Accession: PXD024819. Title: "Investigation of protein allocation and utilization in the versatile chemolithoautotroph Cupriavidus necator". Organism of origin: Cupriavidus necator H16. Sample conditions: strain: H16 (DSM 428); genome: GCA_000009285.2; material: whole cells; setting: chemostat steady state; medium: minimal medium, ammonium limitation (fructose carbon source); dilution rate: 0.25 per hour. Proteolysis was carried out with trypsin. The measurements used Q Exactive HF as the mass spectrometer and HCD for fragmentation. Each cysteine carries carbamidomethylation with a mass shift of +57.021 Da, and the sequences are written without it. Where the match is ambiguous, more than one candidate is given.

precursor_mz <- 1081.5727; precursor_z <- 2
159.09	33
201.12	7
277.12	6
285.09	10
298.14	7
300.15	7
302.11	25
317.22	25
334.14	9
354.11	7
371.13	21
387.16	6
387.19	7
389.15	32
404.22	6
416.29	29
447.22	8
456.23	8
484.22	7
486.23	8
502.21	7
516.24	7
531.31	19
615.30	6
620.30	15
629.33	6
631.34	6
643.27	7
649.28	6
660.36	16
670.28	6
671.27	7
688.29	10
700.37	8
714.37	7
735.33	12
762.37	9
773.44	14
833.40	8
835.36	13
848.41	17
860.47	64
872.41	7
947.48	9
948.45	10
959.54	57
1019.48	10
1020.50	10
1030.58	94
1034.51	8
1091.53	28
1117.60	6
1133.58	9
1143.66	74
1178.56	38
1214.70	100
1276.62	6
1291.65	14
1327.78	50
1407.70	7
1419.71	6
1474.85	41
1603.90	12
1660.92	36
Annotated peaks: imm(W) at 159.09, internal SL at 201.12, internal EF at 277.12, internal LGE at 300.15, b(2) at 302.11, y(3) at 317.22, internal GEF at 334.14, b(3)-H2O at 371.13, internal SLGE at 387.19, b(3) at 389.15, y(4) at 416.29, internal LGEF at 447.22, b(4)-H2O at 484.22, y(5) at 531.31, y(6) at 660.36, b(6)-H2O at 670.28, b(6) at 688.29, y(7) at 773.44, b(7) at 835.36, y(8) at 860.47, b(8) at 948.45, y(9) at 959.54, b(9) at 1019.48, b(9) isotope at 1020.50, y(10) at 1030.58, y(11) at 1143.66, y(12) at 1214.70, y(13) at 1327.78, y(14) at 1474.85, y(15) at 1603.90, y(16) at 1660.92
Match: WDSLGEFLALAVSLEDVGIK (99%)
Modifications: none; Formula: C100H156N22O31; Cleavages seen: 16 of 19; Protein's organism: Cupriavidus necator